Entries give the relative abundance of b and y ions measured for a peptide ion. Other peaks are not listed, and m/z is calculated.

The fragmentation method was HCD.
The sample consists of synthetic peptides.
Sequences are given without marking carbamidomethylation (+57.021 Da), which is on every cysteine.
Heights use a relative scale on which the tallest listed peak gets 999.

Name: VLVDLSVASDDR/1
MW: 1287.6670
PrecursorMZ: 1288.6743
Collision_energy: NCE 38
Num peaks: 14
175.12 853 y1
213.16 465 b2
290.15 999 y2
312.23 69 b3
405.17 74 y3
427.26 246 b4
492.20 61 y4
540.34 35 b5
563.24 82 y5
627.37 36 b6
662.31 48 y6
749.34 59 y7
862.43 547 y8
977.45 29 y9

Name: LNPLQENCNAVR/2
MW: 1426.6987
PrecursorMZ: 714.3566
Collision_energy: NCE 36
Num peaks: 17
175.12 213 y1
228.13 349 b2
274.19 61 y2
325.19 83 b3
345.22 58 y3
367.17 14 y6++
438.27 23 b4
459.27 78 y4
495.72 20 y8++
552.27 12 y9++
600.79 192 y10++
619.30 111 y5
733.34 355 y6
862.38 632 y7
990.44 999 y8
1103.53 349 y9
1200.58 510 y10

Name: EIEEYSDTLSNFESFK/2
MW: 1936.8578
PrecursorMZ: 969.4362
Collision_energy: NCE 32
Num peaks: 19
147.11 197 y1
243.13 611 b2
294.18 203 y2
372.18 369 b3
381.21 521 y3
501.22 246 b4
510.26 362 y4
657.32 365 y5
664.28 33 b5
751.31 20 b6
771.37 420 y6
858.40 988 y7
971.48 378 y8
1072.53 462 y9
1187.56 466 y10
1274.59 999 y11
1437.65 451 y12
1566.70 142 y13
1695.74 124 y14